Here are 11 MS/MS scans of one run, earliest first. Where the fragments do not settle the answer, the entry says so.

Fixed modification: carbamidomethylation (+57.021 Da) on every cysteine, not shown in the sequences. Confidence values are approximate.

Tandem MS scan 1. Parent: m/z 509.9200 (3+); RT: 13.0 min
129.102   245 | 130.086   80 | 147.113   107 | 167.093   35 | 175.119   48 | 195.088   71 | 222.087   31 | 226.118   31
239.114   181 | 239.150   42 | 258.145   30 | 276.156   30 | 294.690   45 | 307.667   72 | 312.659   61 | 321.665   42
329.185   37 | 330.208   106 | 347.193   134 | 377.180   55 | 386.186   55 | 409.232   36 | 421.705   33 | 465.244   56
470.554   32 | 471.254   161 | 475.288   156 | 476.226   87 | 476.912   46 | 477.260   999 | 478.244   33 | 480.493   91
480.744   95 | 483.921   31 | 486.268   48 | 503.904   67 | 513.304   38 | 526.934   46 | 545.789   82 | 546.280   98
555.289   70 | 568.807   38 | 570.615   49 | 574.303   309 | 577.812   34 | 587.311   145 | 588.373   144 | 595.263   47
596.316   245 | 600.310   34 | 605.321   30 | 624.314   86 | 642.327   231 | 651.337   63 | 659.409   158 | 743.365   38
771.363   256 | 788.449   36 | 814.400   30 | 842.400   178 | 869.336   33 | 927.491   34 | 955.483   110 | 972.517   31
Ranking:
- VRTES(ph)SEALKAEK: medium
- VRTESS(ph)EALKAEK: very low
Assignments (best match):
- 147.11: y1
- 276.16: y2
- 347.19: y3
- 475.29: y4
- 588.37: y5
- 294.69: y5^2
- 659.41: y6
- 330.21: y6^2
- 788.45: y7
- 486.27: b4
- 869.34: b7
- 129.10: y1-H2O
- 130.09: y1-NH3
- 258.15: y2-H2O
- 329.19: y3-H2O
- 239.15: b2-NH3
- 555.29: b5-H3PO4
- 642.33: b6-H3PO4
- 321.67: b6-H3PO4^2
- 771.36: b7-H3PO4
- 386.19: b7-H3PO4^2
- 842.40: b8-H3PO4
- 421.71: b8-H3PO4^2
- 955.48: b9-H3PO4
- 478.24: b9-H3PO4^2
- 577.81: b11-H3PO4^2
- 477.26: precursor-H3PO4^3

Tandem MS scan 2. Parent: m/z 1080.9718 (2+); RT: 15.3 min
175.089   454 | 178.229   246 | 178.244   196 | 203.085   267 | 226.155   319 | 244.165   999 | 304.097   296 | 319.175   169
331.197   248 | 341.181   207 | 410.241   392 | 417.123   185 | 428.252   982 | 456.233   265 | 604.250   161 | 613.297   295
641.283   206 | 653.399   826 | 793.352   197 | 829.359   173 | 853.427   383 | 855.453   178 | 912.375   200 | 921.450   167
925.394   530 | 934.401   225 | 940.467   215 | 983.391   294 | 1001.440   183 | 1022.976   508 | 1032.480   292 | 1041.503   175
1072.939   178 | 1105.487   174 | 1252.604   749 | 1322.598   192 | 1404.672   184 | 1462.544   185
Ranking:
- DSLSTHTS(ph)PSQSPNSVHGSR: medium
- DSLSTHT(ph)SPSQSPNSVHGSR: very low
Assignments (best match):
- 319.18: y3
- 456.23: y4
- 853.43: y8
- 940.47: y9
- 1252.60: y12
- 829.36: y15^2
- 641.28: b6
- 613.30: a6

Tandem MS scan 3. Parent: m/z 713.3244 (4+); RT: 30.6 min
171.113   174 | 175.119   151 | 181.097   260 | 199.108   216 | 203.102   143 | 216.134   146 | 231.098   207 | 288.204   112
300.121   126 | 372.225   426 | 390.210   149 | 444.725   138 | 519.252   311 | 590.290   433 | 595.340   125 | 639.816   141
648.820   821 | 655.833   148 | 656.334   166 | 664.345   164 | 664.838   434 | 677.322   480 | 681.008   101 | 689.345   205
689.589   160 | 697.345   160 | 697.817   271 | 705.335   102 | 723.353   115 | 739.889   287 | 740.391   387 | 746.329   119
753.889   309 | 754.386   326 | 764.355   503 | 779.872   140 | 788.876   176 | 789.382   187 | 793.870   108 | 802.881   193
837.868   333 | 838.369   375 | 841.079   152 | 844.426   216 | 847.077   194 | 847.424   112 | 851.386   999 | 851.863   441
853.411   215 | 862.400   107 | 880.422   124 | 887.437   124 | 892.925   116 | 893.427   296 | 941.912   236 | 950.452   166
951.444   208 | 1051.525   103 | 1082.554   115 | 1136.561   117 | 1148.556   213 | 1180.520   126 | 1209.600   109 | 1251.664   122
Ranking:
- LREQGTES(ph)RSST(ph)PLPTVSSSAENTR: very low
- LREQGT(ph)ESRSST(ph)PLPTVSSSAENTR: very low
- LREQGTESRS(ph)ST(ph)PLPTVSSSAENTR: very low
- LREQGTESRSS(ph)T(ph)PLPTVSSSAENTR: very low
Assignments (best match):
- 175.12: y1
- 390.21: y3
- 519.25: y4
- 590.29: y5
- 677.32: y6
- 764.36: y7
- 851.39: y8
- 950.45: y9
- 1148.56: y11
- 851.86: b14^2
- 802.88: b14-H3PO4^2
- 941.91: b16-H2O^2

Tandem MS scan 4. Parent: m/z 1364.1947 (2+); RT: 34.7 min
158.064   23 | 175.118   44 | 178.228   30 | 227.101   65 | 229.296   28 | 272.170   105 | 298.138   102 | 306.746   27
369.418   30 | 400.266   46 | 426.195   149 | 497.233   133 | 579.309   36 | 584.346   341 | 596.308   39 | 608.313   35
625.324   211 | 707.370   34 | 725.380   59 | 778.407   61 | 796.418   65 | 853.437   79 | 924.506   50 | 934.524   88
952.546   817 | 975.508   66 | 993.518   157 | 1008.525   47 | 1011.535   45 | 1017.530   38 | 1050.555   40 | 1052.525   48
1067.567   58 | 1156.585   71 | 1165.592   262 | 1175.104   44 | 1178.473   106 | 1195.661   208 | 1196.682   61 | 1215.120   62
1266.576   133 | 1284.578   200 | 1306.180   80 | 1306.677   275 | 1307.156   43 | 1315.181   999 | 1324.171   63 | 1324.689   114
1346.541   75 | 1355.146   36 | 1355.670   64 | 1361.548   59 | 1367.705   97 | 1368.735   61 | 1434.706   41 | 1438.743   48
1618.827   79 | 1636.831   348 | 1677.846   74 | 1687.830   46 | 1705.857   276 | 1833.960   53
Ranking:
- VTVPEAQAKS(ph)PTAGDKDGPTLPSKPR: medium
- VTVPEAQAKSPT(ph)AGDKDGPTLPSKPR: very low
Assignments (best match):
- 175.12: y1
- 272.17: y2
- 400.27: y3
- 584.35: y5
- 952.55: y9
- 1067.57: y10
- 1195.66: y11
- 1367.71: y13
- 1438.74: y14
- 1636.83: y16
- 725.38: b7
- 796.42: b8
- 924.51: b9
- 934.52: y9-H2O
- 1050.56: y10-NH3
- 1618.83: y16-H2O
- 1705.86: y17-H3PO4
- 853.44: y17-H3PO4^2
- 1833.96: y18-H3PO4
- 1165.59: y23-H3PO4^2
- 1215.12: y24-H3PO4^2
- 579.31: b6-H2O
- 707.37: b7-H2O
- 778.41: b8-H2O
- 993.52: b10-H3PO4
- 1434.71: b15-H3PO4
- 1677.85: b17-H3PO4
- 1315.18: precursor-H3PO4^2
- 1355.15: precursor-H2O^2
- 1355.67: precursor-NH3^2
- 227.10: int PE
- 298.14: int PEA
- 426.20: int PEAQ
- 497.23: int PEAQA
- 625.32: int PEAQAK

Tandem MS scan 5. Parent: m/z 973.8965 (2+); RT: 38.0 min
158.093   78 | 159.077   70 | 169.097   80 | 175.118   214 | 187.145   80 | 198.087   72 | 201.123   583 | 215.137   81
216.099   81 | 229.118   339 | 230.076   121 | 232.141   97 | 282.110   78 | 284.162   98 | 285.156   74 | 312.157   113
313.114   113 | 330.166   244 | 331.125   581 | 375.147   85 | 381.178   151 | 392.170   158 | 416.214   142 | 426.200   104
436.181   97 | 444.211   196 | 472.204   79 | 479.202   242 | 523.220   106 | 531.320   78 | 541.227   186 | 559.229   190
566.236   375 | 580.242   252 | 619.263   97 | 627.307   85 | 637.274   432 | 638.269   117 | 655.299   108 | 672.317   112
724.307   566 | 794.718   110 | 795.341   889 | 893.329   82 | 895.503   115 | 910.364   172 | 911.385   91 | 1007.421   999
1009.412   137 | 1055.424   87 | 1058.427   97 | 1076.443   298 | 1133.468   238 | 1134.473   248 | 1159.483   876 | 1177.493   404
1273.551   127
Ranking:
- DLTGGDLTS(ph)PDASASSCGR: high
Assignments:
- 175.12: y1
- 232.14: y2
- 392.17: y3
- 479.20: y4
- 566.24: y5
- 637.27: y6
- 724.31: y7
- 795.34: y8
- 910.36: y9
- 1007.42: y10
- 229.12: b2
- 330.17: b3
- 444.21: b5
- 559.23: b6
- 672.32: b7
- 158.09: y1-NH3
- 375.15: y3-NH3
- 619.26: y6-H2O
- 893.33: y9-NH3
- 1076.44: y11-H3PO4
- 1177.49: y12-H3PO4
- 312.16: b3-H2O
- 426.20: b5-H2O
- 541.23: b6-H2O
- 201.12: a2
- 416.21: a5
- 159.08: int TG
- 187.15: int LT-CO
- 198.09: int TGG-H2O
- 215.14: int LT
- 216.10: int TGG
- 230.08: int GGD
- 331.13: int TGGD

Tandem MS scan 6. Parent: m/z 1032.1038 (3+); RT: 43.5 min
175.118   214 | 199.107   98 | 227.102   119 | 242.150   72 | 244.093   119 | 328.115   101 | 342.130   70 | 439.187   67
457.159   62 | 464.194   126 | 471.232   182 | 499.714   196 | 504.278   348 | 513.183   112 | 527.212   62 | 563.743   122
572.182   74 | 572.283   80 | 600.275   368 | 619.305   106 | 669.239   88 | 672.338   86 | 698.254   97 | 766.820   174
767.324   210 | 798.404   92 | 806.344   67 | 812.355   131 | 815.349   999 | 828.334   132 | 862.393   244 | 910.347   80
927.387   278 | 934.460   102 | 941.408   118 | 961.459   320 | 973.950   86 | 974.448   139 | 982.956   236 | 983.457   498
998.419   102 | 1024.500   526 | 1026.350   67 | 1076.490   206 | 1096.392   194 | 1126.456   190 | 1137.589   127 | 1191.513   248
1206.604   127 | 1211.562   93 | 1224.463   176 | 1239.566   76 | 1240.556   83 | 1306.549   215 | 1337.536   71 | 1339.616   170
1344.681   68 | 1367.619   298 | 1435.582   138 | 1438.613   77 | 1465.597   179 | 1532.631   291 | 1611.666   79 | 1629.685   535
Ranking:
- TS(ph)RGSEPDDAQLQPPEDDDVNEDTVER: low
- TSRGS(ph)EPDDAQLQPPEDDDVNEDTVER: low
- T(ph)SRGSEPDDAQLQPPEDDDVNEDTVER: very low
Assignments (best match):
- 175.12: y1
- 504.28: y4
- 619.31: y5
- 862.39: y7
- 961.46: y8
- 1076.49: y9
- 1191.51: y10
- 1306.55: y11
- 1435.58: y12
- 1532.63: y13
- 766.82: y13^2
- 1629.69: y14
- 815.35: y14^2
- 698.25: b6
- 513.18: b9^2
- 1096.39: b10
- 1224.46: b11
- 1337.54: b12
- 1465.60: b13
- 1611.67: y14-H2O
- 806.34: y14-H2O^2
- 471.23: b5-H3PO4
- 600.28: b6-H3PO4
- 812.36: b8-H3PO4
- 927.39: b9-H3PO4
- 464.19: b9-H3PO4^2
- 998.42: b10-H3PO4
- 499.71: b10-H3PO4^2
- 563.74: b11-H3PO4^2
- 1239.57: b12-H3PO4
- 1367.62: b13-H3PO4
- 199.11: int EP-CO
- 227.10: int EP
- 242.15: int QL
- 244.09: int NE
- 328.12: int PDD
- 342.13: int EPD
- 457.16: int EPDD
- 527.21: int PDDAQ
- 572.18: int PEDDD
- 669.24: int PPEDDD
- 767.32: y13^2 isotope

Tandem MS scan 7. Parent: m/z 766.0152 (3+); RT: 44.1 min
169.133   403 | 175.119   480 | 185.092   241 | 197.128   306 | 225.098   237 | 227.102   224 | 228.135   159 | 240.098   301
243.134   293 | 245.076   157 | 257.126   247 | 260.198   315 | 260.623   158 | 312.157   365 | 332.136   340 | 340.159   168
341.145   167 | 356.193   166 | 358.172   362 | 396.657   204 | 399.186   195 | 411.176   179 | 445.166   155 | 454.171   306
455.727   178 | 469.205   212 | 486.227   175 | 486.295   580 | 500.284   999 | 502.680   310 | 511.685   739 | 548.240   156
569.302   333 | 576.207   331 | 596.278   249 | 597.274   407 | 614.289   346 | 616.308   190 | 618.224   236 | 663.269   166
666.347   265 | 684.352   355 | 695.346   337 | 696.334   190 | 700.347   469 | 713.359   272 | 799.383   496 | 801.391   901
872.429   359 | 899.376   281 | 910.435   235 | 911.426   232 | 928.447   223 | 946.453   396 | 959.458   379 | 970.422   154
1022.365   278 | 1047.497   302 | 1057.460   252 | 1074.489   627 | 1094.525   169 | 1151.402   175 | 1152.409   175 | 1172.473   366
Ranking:
- QQTQQVQSPVDSATMS(ph)PVER: high
Assignments:
- 175.12: y1
- 500.28: y4
- 899.38: y7
- 970.42: y8
- 1172.47: y10
- 257.13: b2
- 358.17: b3
- 486.23: b4
- 614.29: b5
- 713.36: b6
- 928.45: b8
- 569.30: y5-H3PO4
- 700.35: y6-H3PO4
- 801.39: y7-H3PO4
- 872.43: y8-H3PO4
- 959.46: y9-H3PO4
- 1074.49: y10-H3PO4
- 240.10: b2-NH3
- 340.16: b3-H2O
- 341.15: b3-NH3
- 469.21: b4-NH3
- 596.28: b5-H2O
- 597.27: b5-NH3
- 695.35: b6-H2O
- 696.33: b6-NH3
- 910.44: b8-H2O
- 911.43: b8-NH3
- 169.13: int PV-CO
- 185.09: int SP
- 197.13: int PV
- 228.14: int QV
- 312.16: int PVD
- 356.19: int QQV
- 399.19: int SPVD

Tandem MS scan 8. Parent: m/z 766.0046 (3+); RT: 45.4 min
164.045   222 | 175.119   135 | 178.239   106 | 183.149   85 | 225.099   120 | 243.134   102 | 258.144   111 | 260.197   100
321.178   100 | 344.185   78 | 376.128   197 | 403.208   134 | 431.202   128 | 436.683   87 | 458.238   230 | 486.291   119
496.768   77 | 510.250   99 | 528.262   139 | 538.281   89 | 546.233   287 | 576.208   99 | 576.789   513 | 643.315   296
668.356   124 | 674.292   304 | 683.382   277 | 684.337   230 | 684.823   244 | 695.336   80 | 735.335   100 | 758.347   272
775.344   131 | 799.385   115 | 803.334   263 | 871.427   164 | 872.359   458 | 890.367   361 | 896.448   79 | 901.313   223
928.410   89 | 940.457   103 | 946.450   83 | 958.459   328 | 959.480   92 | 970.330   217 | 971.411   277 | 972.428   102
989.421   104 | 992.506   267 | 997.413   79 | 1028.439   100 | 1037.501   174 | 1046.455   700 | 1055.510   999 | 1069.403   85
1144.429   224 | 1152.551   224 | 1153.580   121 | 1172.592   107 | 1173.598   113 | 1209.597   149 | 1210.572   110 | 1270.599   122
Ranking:
- (pyro)-QLS(ph)HDQESVGPPSLDGQHSSK: high
Assignments:
- 321.18: y3
- 458.24: y4
- 643.32: y6
- 758.35: y7
- 871.43: y8
- 958.46: y9
- 1055.51: y10
- 528.26: y10^2
- 1152.55: y11
- 576.79: y11^2
- 1209.60: y12
- 901.31: b7
- 1144.43: b10
- 940.46: y9-H2O
- 1037.50: y10-H2O
- 431.20: b4-H3PO4
- 546.23: b5-H3PO4
- 674.29: b6-H3PO4
- 803.33: b7-H3PO4
- 890.37: b8-H3PO4
- 970.33: b8-H2O
- 989.42: b9-H3PO4
- 1069.40: b9-H2O
- 1046.46: b10-H3PO4
- 225.10: int HS

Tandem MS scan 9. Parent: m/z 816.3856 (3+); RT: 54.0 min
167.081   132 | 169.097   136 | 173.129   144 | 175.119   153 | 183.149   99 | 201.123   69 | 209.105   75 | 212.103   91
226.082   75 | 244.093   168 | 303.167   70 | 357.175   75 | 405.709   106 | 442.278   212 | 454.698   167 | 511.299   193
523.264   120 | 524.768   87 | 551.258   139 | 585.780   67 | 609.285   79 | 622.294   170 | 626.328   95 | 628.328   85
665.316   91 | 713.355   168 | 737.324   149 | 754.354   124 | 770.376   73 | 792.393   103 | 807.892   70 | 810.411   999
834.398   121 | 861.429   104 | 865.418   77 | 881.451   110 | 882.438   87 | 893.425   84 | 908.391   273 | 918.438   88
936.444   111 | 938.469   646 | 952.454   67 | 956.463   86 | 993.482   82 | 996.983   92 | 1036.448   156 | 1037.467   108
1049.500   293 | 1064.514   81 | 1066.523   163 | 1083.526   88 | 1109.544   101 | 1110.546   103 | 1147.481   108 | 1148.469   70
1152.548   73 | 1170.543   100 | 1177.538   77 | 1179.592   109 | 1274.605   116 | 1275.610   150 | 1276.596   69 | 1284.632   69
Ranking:
- LGDQHADKAFSIQGAPSDS(ph)GPLR: high
Assignments:
- 175.12: y1
- 442.28: y4
- 908.39: y8
- 454.70: y8^2
- 1036.45: y10
- 551.26: b5
- 622.29: b6
- 737.32: b7
- 865.42: b8
- 1083.53: b10
- 1170.54: b11
- 585.78: b11^2
- 770.38: b15^2
- 511.30: y5-H3PO4
- 626.33: y6-H3PO4
- 713.36: y7-H3PO4
- 810.41: y8-H3PO4
- 405.71: y8-H3PO4^2
- 881.45: y9-H3PO4
- 938.47: y10-H3PO4
- 1066.52: y11-H3PO4
- 1147.48: y11-NH3
- 918.44: b9-H2O
- 1152.55: b11-H2O
- 523.26: a5
- 169.10: int AP
- 173.13: int SI-CO
- 201.12: int SI
- 209.11: int HA
- 244.09: int DQ

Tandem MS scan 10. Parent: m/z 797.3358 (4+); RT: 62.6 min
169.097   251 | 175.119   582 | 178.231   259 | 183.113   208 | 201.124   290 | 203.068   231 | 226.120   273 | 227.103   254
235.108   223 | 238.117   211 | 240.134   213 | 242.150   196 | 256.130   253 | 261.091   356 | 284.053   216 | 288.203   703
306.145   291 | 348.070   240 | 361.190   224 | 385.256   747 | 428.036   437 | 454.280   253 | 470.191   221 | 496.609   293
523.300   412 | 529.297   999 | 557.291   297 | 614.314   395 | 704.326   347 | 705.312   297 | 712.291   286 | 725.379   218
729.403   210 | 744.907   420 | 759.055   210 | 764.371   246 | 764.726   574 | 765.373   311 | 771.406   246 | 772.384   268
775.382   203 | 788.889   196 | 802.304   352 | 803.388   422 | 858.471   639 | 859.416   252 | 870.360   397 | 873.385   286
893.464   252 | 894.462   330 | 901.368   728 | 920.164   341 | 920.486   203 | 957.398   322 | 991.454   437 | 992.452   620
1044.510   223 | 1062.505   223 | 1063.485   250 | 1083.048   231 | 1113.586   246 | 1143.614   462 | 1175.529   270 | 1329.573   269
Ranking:
- KYS(ph)DVEVPASVTGHSFASDGDSGTCS(ph)PLR: fairly high
Assignments:
- 175.12: y1
- 288.20: y2
- 385.26: y3
- 712.29: y5
- 870.36: y7
- 957.40: y8
- 802.30: b6
- 901.37: b7
- 454.28: y4-H3PO4
- 614.31: y5-H3PO4
- 772.38: y7-H3PO4
- 859.42: y8-H3PO4
- 470.19: y8-H2O^2
- 361.19: b3-H3PO4
- 704.33: b6-H3PO4
- 803.39: b7-H3PO4
- 238.12: int PAS-H2O
- 256.13: int PAS
- 306.15: int SFA

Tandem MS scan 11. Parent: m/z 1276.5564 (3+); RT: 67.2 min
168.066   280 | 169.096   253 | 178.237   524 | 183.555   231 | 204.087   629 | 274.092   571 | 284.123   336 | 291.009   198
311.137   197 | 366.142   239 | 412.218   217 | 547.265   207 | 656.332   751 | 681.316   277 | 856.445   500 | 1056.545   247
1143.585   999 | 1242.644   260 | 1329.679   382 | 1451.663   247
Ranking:
- SPVQEAS(ph)SATDTDTNSQEDPADTASVSSLSLSTGYTK: very low
- SPVQEASSATDTDTNS(ph)QEDPADTASVSSLSLSTGYTK: very low
- S(ph)PVQEASSATDTDTNSQEDPADTASVSSLSLSTGYTK: very low
- SPVQEASSAT(ph)DTDTNSQEDPADTASVSSLSLSTGYTK: very low
Assignments (best match):
- 656.33: y6
- 856.45: y8
- 1056.55: y10
- 1143.59: y11
- 1242.64: y12
- 1329.68: y13
- 412.22: b4
- 681.32: b7-H3PO4
- 169.10: int PA
- 284.12: int DPA

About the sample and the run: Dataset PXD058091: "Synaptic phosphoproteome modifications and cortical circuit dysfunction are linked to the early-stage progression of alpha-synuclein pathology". The origin of the sample is Mus musculus. Sample conditions: strain: C57; material: sensorimotor cortex homogenate; treatment: monomeric alpha-synuclein (control); time: 3 months post-injection; extract: phosphopeptide enrichment (PolyMAC). Enzymatic digestion was performed using trypsin. MS/MS on Orbitrap Fusion Lumos, fragmentation by HCD.